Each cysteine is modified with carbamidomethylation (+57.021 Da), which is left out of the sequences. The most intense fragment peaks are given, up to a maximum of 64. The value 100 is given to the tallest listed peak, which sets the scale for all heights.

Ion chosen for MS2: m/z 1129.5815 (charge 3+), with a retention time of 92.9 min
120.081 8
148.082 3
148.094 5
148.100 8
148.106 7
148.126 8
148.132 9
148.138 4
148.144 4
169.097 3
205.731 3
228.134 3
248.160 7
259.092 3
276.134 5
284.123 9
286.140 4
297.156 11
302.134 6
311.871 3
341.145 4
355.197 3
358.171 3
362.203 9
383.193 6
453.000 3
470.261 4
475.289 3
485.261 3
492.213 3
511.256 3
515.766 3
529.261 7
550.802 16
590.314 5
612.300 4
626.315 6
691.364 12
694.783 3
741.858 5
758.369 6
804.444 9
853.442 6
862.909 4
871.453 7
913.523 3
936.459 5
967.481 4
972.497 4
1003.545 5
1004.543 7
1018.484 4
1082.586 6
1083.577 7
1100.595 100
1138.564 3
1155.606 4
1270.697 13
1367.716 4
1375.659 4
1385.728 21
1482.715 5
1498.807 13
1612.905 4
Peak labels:
mz,ion
248.160,y2 +TK
362.203,y3 +N
475.289,y4 +L
590.314,y5 +D
691.364,y6 +T
804.444,y7 +L
1003.545,y9 +AQ
1100.595,y10 +P
550.802,y10++
1270.697,y12 +GL
1385.728,y13 +D
1498.807,y14 +L
302.134,b3 +VDS
529.261,b5 +VQ
758.369,b7 +TQ
871.453,b8 +L
1155.606,b11 +NGL
1082.586,y10-H2O
1083.577,y10-NH3
1367.716,y13-H2O
284.123,b3-H2O
383.193,b4-H2O
511.256,b5-H2O
612.300,b6-H2O
853.442,b8-H2O
967.481,b9-H2O
1138.564,b11-NH3
1482.715,b14-H2O
169.097,int(PA)
228.134,int(VQ)
259.092,int(EE)
276.134,int(FQ)
286.140,int(LDG)
297.156,int(PAQ)
358.171,int(QTQ)
470.261,int(QLLD)
626.315,int(PAQLTD)
120.081,imm. F
Top hit: VDSVQTQLNGLEESFQLLDGLPAQLTDLNTK
How sure: confident, 99%
Alternative assignments: none
PTMs: none
Molecular formula: C147H240N38O53
Theoretical neutral mass: 3385.7253 Da
Backbone bonds with an ion: 16 of 30
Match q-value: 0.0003
Measured neutral mass: 3385.723 Da
Order taken from the database: V1-S3, V4-Q5, T6-Q7, N9-L11, E12-L17, G20-L21, A23-Q24, T30-K31

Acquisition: The protease here was trypsin. Mass spectrometer used: Q Exactive.